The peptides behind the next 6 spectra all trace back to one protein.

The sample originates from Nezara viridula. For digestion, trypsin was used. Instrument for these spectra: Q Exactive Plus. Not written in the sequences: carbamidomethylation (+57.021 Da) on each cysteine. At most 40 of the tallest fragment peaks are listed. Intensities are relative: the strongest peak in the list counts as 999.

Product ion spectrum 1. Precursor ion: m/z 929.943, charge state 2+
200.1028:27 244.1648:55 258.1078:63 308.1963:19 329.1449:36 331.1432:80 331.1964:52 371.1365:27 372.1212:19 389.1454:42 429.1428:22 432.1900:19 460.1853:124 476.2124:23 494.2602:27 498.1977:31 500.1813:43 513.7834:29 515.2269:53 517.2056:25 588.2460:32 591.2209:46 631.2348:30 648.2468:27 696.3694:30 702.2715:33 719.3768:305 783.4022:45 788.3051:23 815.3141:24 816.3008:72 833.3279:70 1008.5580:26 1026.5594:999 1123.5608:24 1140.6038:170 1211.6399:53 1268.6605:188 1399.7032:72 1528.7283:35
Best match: MAQEMGANPPLPGAYSPK [99%]
Peak labels: y2 at 244.1648, y3 at 331.1964, y4 at 494.2602, y7 at 719.3768, y10 at 1026.5594, y10^2 at 513.7834, y11 at 1140.6038, y12 at 1211.6399, y13 at 1268.6605, y14 at 1399.7032, b3 at 331.1432, b4 at 460.1853, b5 at 591.2209, b6 at 648.2468, b8 at 833.3279, y10-H2O at 1008.5580, b8-H2O at 815.3141, b8-NH3 at 816.3008, a4 at 432.1900, AQ internal at 200.1028, QE internal at 258.1078, PPL internal at 308.1963, AQE internal at 329.1449, QEM-H2O internal at 371.1365, QEM internal at 389.1454, PGAYS internal at 476.2124

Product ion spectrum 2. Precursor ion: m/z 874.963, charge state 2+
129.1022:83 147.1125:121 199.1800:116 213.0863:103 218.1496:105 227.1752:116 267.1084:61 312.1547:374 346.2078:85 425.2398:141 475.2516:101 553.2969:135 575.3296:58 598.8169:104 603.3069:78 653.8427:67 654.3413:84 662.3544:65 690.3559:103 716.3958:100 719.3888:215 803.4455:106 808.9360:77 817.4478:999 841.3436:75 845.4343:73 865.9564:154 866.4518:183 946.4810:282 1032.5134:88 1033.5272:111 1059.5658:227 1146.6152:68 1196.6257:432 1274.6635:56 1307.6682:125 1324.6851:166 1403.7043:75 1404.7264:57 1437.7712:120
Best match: DPVLQHLTELQEQAK [99%]
Peak labels: y1 at 147.1125, y2 at 218.1496, y3 at 346.2078, y4 at 475.2516, y5 at 603.3069, y6 at 716.3958, y7 at 845.4343, y8 at 946.4810, y9 at 1059.5658, y10 at 1196.6257, y10^2 at 598.8169, y11 at 1324.6851, y12 at 1437.7712, y12^2 at 719.3888, y14^2 at 817.4478, b2 at 213.0863, b3 at 312.1547, b4 at 425.2398, b5 at 553.2969, b6 at 690.3559, b7 at 803.4455, b9 at 1033.5272, b10 at 1146.6152, b11 at 1274.6635, b12 at 1403.7043, y1-H2O at 129.1022, y11-NH3 at 1307.6682, y11-H2O^2 at 653.8427, y14-NH3^2 at 808.9360, precursor-H2O^2 at 865.9564, precursor-NH3^2 at 866.4518, PVLQH internal at 575.3296, y11-H2O^2 M+1 at 654.3413

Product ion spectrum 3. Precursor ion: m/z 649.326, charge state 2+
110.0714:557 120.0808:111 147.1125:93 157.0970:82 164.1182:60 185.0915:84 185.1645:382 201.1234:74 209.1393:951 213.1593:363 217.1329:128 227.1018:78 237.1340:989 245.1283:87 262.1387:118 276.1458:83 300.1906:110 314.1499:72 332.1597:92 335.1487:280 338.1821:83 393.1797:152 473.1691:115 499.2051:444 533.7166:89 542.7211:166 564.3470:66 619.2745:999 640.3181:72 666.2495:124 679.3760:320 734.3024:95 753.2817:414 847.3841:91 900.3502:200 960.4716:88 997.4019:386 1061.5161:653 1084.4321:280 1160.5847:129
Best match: HVTLLDPEMDK [99%]
Peak labels: y1 at 147.1125, y2 at 262.1387, y3 at 393.1797, y5 at 619.2745, y6 at 734.3024, y7 at 847.3841, y8 at 960.4716, y9 at 1061.5161, y10 at 1160.5847, b2 at 237.1340, b3 at 338.1821, b5 at 564.3470, b6 at 679.3760, a2 at 209.1393, precursor-H2O^2 at 640.3181, VT internal at 201.1234, PE internal at 227.1018, DPEM internal at 473.1691, Imm-H at 110.0714

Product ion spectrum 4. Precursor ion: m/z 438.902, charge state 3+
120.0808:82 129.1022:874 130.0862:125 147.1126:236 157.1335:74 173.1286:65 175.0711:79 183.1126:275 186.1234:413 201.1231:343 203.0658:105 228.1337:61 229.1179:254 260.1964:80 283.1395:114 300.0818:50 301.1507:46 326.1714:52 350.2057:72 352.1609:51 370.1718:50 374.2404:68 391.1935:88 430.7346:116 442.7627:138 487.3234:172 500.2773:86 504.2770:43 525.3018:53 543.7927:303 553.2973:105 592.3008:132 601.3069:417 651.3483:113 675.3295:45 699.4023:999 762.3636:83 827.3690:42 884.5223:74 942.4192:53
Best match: LDSDGKPDLNIK [99%]
Peak labels: y1 at 147.1126, y2 at 260.1964, y3 at 374.2404, y4 at 487.3234, y6 at 699.4023, y6^2 at 350.2057, y8 at 884.5223, y8^2 at 442.7627, y9^2 at 500.2773, y10^2 at 543.7927, y11^2 at 601.3069, b2 at 229.1179, y1-H2O at 129.1022, y1-NH3 at 130.0862, y11-H2O^2 at 592.3008, a2 at 201.1231, DS-CO internal at 175.0711, GK internal at 186.1234, DS internal at 203.0658, LN internal at 228.1337, DGK internal at 301.1507, PDL internal at 326.1714, PDLNI internal at 553.2973

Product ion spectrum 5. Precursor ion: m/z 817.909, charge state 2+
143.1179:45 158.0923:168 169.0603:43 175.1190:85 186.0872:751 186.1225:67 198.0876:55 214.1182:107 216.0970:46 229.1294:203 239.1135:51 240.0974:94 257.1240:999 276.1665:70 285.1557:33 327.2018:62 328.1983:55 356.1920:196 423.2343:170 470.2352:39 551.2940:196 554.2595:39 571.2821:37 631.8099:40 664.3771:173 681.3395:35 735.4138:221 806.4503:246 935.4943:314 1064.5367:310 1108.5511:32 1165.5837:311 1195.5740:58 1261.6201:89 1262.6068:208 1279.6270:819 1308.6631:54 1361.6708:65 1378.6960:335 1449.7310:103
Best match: NAAVNTEEAALQFTR [99%]
Peak labels: y1 at 175.1190, y2 at 276.1665, y3 at 423.2343, y4 at 551.2940, y5 at 664.3771, y6 at 735.4138, y7 at 806.4503, y8 at 935.4943, y9 at 1064.5367, y10 at 1165.5837, y11 at 1279.6270, y12 at 1378.6960, y13 at 1449.7310, b2 at 186.0872, b3 at 257.1240, b4 at 356.1920, b5 at 470.2352, b6 at 571.2821, y11-H2O at 1261.6201, y11-NH3 at 1262.6068, y11-NH3^2 at 631.8099, y12-NH3 at 1361.6708, y12-NH3^2 at 681.3395, b2-NH3 at 169.0603, b3-H2O at 239.1135, b3-NH3 at 240.0974, b6-NH3 at 554.2595, a2 at 158.0923, a3 at 229.1294, a4 at 328.1983, VN-CO internal at 186.1225, NT-H2O internal at 198.0876, VN internal at 214.1182, NT internal at 216.0970, AVN internal at 285.1557

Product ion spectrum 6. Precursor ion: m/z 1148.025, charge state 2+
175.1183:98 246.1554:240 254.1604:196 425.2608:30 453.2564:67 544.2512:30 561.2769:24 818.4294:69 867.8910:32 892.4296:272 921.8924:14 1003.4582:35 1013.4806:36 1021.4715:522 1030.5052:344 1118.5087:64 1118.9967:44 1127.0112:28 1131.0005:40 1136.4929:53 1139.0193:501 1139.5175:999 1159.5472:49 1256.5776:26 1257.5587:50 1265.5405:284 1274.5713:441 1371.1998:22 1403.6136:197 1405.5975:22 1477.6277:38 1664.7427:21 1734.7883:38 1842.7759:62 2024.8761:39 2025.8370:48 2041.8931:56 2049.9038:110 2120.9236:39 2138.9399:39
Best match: RPQAPGPNPDEDEPYAWEAR [99%]
Peak labels: y1 at 175.1183, y2 at 246.1554, y4 at 561.2769, y7 at 892.4296, y8 at 1021.4715, y9 at 1136.4929, y10 at 1265.5405, y12 at 1477.6277, y16 at 1842.7759, y16^2 at 921.8924, y18 at 2041.8931, y19 at 2138.9399, b2 at 254.1604, b4 at 453.2564, b8 at 818.4294, b10 at 1030.5052, b11 at 1159.5472, b12 at 1274.5713, b13 at 1403.6136, b16^2 at 867.8910, b18 at 2049.9038, b19 at 2120.9236, y4-NH3 at 544.2512, y8-H2O at 1003.4582, y18-NH3 at 2024.8761, b10-NH3 at 1013.4806, b12-NH3 at 1257.5587, a4 at 425.2608, precursor-H2O^2 at 1139.0193, precursor-NH3^2 at 1139.5175

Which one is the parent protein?
Staphylococcal nuclease domain-containing protein 1 (NEZAVI_LOCUS5186, A0A9P0EE14).

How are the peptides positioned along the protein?
RPQAPGPNPDEDEPYAWEAR (59-78), DPVLQHLTELQEQAK (141-155), LDSDGKPDLNIK (232-243), NAAVNTEEAALQFTR (565-579), MAQEMGANPPLPGAYSPK (704-721), HVTLLDPEMDK (830-840).

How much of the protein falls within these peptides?
Coverage by residue: 91 of 906 (10%).